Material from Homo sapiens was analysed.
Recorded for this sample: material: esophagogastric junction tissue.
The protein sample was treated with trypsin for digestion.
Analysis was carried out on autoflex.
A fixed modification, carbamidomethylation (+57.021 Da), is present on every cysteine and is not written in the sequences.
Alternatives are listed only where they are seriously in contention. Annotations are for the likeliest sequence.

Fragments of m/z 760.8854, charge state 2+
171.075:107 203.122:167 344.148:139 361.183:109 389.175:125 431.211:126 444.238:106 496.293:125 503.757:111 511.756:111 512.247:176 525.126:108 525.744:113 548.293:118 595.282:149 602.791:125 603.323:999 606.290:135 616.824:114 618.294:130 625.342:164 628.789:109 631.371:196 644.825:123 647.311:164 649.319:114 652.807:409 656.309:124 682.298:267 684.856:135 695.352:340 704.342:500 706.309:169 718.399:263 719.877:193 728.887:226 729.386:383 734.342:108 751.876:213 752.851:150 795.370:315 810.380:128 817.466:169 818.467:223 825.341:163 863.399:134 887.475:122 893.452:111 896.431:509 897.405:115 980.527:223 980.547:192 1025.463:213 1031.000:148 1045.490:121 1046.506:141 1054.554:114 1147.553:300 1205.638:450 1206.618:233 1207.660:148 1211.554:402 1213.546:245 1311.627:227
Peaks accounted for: {"496.29": "b4", "512.25": "PVWE internal", "606.29": "y9^2", "625.34": "b5", "647.31": "y10-17^2", "682.30": "y5", "704.34": "y11^2", "728.89": "precursor-64^2", "729.39": "precursor-64^2 M+1", "751.88": "precursor-18^2", "795.37": "y6", "896.43": "y7", "1025.46": "y8", "1147.55": "y9-64", "1211.55": "y9"}
Suggested sequence: LPVWETIVCTM[+15.9949]R
Chance of being right: 98%
Other possibilities: nothing close
Modified residues: oxidation on M11
Mass error: +2.3 ppm
Intensity explained: 32%
Bond coverage: 6 of 11
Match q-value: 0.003
Protein: AH receptor-interacting protein (AIP, O00170)
Position in protein: 70-81
Species: Homo sapiens
Measured neutral mass: 1519.756 Da
Residues the ladder does not order: P2-V3, V8-R12